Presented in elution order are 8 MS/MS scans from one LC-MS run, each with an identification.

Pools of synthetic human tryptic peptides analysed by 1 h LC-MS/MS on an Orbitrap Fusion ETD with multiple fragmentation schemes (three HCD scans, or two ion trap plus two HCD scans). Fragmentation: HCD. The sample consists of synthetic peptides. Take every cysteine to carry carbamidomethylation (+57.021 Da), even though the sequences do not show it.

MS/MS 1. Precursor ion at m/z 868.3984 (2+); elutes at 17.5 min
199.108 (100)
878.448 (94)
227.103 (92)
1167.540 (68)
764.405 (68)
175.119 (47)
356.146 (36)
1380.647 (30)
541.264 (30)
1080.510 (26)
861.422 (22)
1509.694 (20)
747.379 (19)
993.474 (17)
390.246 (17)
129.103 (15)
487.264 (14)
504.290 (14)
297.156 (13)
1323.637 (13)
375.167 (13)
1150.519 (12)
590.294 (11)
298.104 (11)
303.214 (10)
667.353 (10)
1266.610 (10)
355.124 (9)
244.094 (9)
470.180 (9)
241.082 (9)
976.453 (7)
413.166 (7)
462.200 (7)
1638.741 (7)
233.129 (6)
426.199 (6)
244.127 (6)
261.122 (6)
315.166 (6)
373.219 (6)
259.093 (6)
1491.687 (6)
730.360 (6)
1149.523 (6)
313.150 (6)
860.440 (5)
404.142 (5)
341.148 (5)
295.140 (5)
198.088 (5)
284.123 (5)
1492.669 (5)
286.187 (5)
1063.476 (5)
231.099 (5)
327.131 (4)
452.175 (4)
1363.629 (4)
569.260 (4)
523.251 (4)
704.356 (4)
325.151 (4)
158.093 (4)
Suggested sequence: PEEGGVSSDNPYNSKR - very high
Peak identities: {"a2": 199.108, "y7": 878.448, "b2": 227.103, "y10": 1167.540, "y6": 764.405, "y1": 175.119, "b3": 356.146, "y13": 1380.647, "a6": 541.264, "y9": 1080.510, "y7-NH3": 861.422, "y14": 1509.694, "y6-NH3": 747.379, "y8": 993.474, "y3": 390.246, "y4-NH3": 487.264, "y4": 504.290, "y12": 1323.637, "int(NPY)": 375.167, "y10-NH3": 1150.519, "int(PYNSK)": 590.294, "y2": 303.214, "y5": 667.353, "y11": 1266.610, "int(EGG)": 244.094, "int(EE-H2O)": 241.082, "y8-NH3": 976.453, "b4": 413.166, "int(PYNS)": 462.200, "y15": 1638.741, "int(PY-CO)": 233.129, "int(GVS)": 244.127, "int(PY)": 261.122, "y3-NH3": 373.219, "int(EE)": 259.093, "y14-H2O": 1491.687, "y10-H2O": 1149.523, "y7-H2O": 860.440, "int(SSDN)": 404.142, "y14-NH3": 1492.669, "y2-NH3": 286.187, "y9-NH3": 1063.476, "int(EE-CO)": 231.099, "int(DNP)": 327.131, "b5-H2O": 452.175, "y13-NH3": 1363.629, "b6": 569.260, "y1-NH3": 158.093}

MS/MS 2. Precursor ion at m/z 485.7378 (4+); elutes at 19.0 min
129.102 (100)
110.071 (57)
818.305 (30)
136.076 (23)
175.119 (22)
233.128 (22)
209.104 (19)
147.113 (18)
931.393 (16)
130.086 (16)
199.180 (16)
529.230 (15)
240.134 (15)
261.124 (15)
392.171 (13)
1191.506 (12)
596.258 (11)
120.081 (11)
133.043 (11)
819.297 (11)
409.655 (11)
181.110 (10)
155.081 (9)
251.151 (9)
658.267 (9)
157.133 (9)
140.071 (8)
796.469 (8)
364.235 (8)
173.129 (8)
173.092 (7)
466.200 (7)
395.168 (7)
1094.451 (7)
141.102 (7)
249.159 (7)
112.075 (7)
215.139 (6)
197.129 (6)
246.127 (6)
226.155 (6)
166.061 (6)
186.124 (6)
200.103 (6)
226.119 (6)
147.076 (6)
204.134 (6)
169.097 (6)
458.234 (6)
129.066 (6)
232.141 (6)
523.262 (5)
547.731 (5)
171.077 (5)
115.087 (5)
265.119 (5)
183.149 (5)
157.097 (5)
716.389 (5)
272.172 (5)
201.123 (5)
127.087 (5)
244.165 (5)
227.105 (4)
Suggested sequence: IIHAGEKPYICEHCGR - very high
Peak identities: {"immonium H": 110.071, "y6": 818.305, "immonium Y": 136.076, "y1": 175.119, "y7": 931.393, "a2": 199.180, "y4": 529.230, "y3": 392.171, "y9": 1191.506, "y9^2": 596.258, "immonium C(cam)": 133.043, "y6^2": 409.655, "y5": 658.267, "b3": 364.235, "y7^2": 466.200, "int(HAGE)": 395.168, "y8": 1094.451, "y2": 232.141, "y8^2": 547.731, "y4^2": 265.119}

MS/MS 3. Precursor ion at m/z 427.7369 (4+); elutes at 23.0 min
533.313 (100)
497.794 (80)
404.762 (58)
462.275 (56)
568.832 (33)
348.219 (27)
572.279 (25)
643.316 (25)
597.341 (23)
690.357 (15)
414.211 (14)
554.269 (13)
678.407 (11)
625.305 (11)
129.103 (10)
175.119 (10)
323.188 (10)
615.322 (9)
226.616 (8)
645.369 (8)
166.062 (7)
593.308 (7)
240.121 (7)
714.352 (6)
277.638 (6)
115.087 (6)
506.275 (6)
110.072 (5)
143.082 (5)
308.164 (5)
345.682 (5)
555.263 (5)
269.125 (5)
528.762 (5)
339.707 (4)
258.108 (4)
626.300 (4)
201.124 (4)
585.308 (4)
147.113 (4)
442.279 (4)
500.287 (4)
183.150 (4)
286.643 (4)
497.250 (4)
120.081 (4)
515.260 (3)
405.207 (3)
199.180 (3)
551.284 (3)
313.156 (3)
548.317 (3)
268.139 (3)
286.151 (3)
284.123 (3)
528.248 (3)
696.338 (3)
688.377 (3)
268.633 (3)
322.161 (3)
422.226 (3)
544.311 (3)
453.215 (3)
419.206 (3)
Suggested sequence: ERQTGAAADIPRPAVR - very high
Peak identities: {"y10^2": 533.313, "y9^2": 497.794, "y7^2": 404.762, "y8^2": 462.275, "y11^2": 568.832, "y6^2": 348.219, "b5": 572.279, "b6": 643.316, "y12^2": 597.341, "b3": 414.211, "b5-H2O": 554.269, "y6-NH3": 678.407, "b6-H2O": 625.305, "y1": 175.119, "a6": 615.322, "b7": 714.352, "b5-H2O^2": 277.638, "int(AA-CO)": 115.087, "int(AA)": 143.082, "b2-NH3": 269.125, "y6-NH3^2": 339.707, "int(AAD)": 258.108, "y4": 442.279, "b5^2": 286.643, "b4-H2O": 497.250, "b4": 515.260, "b6-H2O^2": 313.156, "b2-H2O": 268.139, "b2": 286.151, "b7-H2O": 696.338, "b6^2": 322.161}

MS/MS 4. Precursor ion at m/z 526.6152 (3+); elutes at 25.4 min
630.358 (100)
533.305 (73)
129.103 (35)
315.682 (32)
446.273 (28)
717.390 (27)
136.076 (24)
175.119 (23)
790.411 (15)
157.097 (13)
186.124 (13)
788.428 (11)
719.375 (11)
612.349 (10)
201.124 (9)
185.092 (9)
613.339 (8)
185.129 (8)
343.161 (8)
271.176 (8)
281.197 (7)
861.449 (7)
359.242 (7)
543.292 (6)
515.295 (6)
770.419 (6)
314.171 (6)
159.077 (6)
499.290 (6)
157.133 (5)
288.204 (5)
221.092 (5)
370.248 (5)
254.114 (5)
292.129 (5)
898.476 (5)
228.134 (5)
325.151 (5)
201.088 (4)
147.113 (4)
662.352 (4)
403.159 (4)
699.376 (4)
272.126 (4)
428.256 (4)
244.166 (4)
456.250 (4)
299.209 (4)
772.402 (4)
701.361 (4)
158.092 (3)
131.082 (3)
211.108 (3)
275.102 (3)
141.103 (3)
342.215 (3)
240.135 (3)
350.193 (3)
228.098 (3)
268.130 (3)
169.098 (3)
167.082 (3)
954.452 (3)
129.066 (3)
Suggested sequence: GKLAEYGAASPSSAIR - very high
Peak identities: {"y6": 630.358, "y5": 533.305, "y6^2": 315.682, "y4": 446.273, "y7": 717.390, "immonium Y": 136.076, "y1": 175.119, "b8": 790.411, "int(SP-CO)": 157.097, "b2": 186.124, "y8": 788.428, "b7": 719.375, "y6-H2O": 612.349, "int(SP)": 185.092, "int(LA)": 185.129, "int(ASPS)": 343.161, "y2-NH3": 271.176, "b3-H2O": 281.197, "b9": 861.449, "y3": 359.242, "y5-H2O": 515.295, "y8-H2O": 770.419, "int(LAE)": 314.171, "int(AS)": 159.077, "b5": 499.290, "int(LA-CO)": 157.133, "y2": 288.204, "int(YG)": 221.092, "b4": 370.248, "int(SPS-H2O)": 254.114, "int(YGA)": 292.129, "y10-H2O": 898.476, "int(AE)": 201.088, "b6": 662.352, "y7-H2O": 699.376, "int(SPS)": 272.126, "int(PSSAI)": 456.250, "b3": 299.209, "b8-H2O": 772.402, "b7-H2O": 701.361, "y1-NH3": 158.092, "int(AS-CO)": 131.082, "b3-H2O^2": 141.103, "y3-NH3": 342.215, "y7-H2O^2": 350.193, "b2-NH3": 169.098, "int(SP-H2O)": 167.082, "int(GA)": 129.066}

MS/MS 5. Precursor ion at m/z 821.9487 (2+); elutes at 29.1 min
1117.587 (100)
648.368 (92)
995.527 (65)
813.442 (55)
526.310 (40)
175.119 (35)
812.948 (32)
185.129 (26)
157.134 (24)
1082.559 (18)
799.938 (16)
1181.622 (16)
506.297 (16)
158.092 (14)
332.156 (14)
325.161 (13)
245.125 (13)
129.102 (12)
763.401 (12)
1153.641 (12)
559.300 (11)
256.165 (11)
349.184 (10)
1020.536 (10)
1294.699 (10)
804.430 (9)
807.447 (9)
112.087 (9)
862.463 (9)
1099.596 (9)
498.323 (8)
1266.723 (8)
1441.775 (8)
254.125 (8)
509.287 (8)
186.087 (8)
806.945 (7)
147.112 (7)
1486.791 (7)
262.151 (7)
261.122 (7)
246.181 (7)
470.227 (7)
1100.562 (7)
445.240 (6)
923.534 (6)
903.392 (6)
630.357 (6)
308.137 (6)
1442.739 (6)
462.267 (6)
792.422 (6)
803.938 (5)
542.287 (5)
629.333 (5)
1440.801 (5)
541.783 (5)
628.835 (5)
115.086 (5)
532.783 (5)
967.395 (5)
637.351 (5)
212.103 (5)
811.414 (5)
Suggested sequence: ALANRPGTVDSVLSSR - very high
Peak identities: {"y11": 1117.587, "y6": 648.368, "b10": 995.527, "prec-NH3^2": 813.442, "b5": 526.310, "y1": 175.119, "prec-H2O^2": 812.948, "b2": 185.129, "a2": 157.134, "b11": 1082.559, "b12": 1181.622, "y1-NH3": 158.092, "y3-NH3": 332.156, "y2-NH3": 245.125, "y7": 763.401, "y11^2": 559.300, "b3": 256.165, "y3": 349.184, "y10": 1020.536, "immonium R-NH3": 112.087, "y8": 862.463, "b5-NH3": 509.287, "int(AN)": 186.087, "y2": 262.151, "int(PGTVD)": 470.227, "y11-NH3": 1100.562, "y4-NH3": 445.240, "y6-H2O": 630.357, "y4": 462.267, "b11^2+i": 542.287, "y12-NH3^2+i": 629.333, "b11^2": 541.783, "y12-NH3^2": 628.835, "b11-H2O^2": 532.783, "y12^2": 637.351}

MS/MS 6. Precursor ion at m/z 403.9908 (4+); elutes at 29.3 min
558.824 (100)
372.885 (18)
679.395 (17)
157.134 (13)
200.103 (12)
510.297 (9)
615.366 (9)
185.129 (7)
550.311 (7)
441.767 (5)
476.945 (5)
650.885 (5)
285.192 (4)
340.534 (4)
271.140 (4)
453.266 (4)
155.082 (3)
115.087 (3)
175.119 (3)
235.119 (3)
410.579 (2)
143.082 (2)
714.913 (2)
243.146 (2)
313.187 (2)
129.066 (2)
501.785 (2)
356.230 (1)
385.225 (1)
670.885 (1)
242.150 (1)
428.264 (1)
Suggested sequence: LAAGALPHINARGPVR - very high
Peak identities: {"y10^2": 558.824, "y10^3": 372.885, "y13^2": 679.395, "a2": 157.134, "int(AAG)": 200.103, "y9^2": 510.297, "y11^2": 615.366, "b2": 185.129, "y10-NH3^2": 550.311, "y8^2": 441.767, "y14^3": 476.945, "y12^2": 650.885, "a4": 285.192, "y9^3": 340.534, "int(AAGA)": 271.140, "y13^3": 453.266, "int(GP)": 155.082, "int(AA-CO)": 115.087, "y1": 175.119, "int(PH)": 235.119, "y11^3": 410.579, "int(AA)": 143.082, "y14^2": 714.913, "b4": 313.187, "int(AG)": 129.066, "y9-NH3^2": 501.785, "y7^2": 385.225, "y13-NH3^2": 670.885, "int(GAL)": 242.150, "y4": 428.264}

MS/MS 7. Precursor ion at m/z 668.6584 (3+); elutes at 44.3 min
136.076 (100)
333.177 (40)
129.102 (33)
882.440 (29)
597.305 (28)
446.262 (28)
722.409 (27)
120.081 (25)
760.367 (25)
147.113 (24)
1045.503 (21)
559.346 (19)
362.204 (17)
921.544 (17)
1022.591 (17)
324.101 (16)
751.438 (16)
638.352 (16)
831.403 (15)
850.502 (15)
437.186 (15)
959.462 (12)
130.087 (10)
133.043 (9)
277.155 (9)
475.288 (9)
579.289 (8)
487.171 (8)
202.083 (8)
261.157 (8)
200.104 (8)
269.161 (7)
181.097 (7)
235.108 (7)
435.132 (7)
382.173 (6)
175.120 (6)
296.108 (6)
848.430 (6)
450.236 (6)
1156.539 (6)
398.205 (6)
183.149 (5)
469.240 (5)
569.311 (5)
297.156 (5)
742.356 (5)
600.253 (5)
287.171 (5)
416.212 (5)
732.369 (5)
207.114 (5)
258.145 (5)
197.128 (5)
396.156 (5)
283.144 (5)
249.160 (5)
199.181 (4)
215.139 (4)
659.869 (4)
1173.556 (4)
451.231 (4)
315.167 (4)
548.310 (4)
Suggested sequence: KSSFFYAQYCYLIGEK - very high
Peak identities: {"immonium Y": 136.076, "y3": 333.177, "y1-H2O": 129.102, "y7": 882.440, "b5": 597.305, "y4": 446.262, "y6": 722.409, "immonium F": 120.081, "b6": 760.367, "y1": 147.113, "y8": 1045.503, "y5": 559.346, "int(YC)": 324.101, "b7": 831.403, "int(CYL)": 437.186, "b8": 959.462, "y1-NH3": 130.087, "immonium C(cam)": 133.043, "int(YL)": 277.155, "b5-H2O": 579.289, "int(AQ)": 200.104, "int(SF)": 235.108, "int(YC-CO)": 296.108, "b4": 450.236, "y9-NH3": 1156.539, "a5": 569.311, "b6-H2O": 742.356, "int(YCYL)": 600.253, "a6": 732.369, "int(SF-CO)": 207.114, "y2-H2O": 258.145, "int(YL-CO)": 249.160, "y9": 1173.556, "y3-H2O": 315.167}

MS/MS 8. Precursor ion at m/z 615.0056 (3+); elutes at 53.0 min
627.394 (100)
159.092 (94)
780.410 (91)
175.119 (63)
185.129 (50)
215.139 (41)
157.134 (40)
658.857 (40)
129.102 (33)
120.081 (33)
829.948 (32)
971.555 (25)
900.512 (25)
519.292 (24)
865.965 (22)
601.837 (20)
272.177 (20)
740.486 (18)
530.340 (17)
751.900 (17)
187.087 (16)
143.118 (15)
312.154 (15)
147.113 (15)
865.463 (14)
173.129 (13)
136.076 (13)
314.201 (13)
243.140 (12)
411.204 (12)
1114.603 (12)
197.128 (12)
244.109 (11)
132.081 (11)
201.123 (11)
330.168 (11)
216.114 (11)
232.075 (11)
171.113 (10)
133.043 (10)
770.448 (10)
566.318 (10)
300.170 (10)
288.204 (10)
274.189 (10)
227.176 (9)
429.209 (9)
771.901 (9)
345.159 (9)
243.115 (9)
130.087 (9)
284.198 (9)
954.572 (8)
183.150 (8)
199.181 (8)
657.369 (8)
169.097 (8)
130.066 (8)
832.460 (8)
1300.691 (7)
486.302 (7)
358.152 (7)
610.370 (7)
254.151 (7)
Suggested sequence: LAVGWNACALLETIRR - very high
Peak identities: {"immonium W": 159.092, "y13^2": 780.410, "y1": 175.119, "b2": 185.129, "int(TI)": 215.139, "a2": 157.134, "y11^2": 658.857, "y14^2": 829.948, "y15^2+i": 865.965, "y10^2": 601.837, "y12^2": 751.900, "int(AV-CO)": 143.118, "y15^2": 865.463, "y9-NH3": 1114.603, "int(TI-H2O)": 197.128, "int(GW)": 244.109, "int(GW-CO)": 216.114, "int(AC)": 232.075, "int(AV)": 171.113, "immonium C(cam)": 133.043, "y6-NH3": 770.448, "y9^2": 566.318, "int(LL)": 227.176, "y13-NH3^2": 771.901, "int(CAL)": 345.159, "b3": 284.198, "y8-NH3": 954.572, "int(LL-CO)": 199.181, "y5-NH3": 657.369, "y8^2": 486.302, "int(GWN)": 358.152}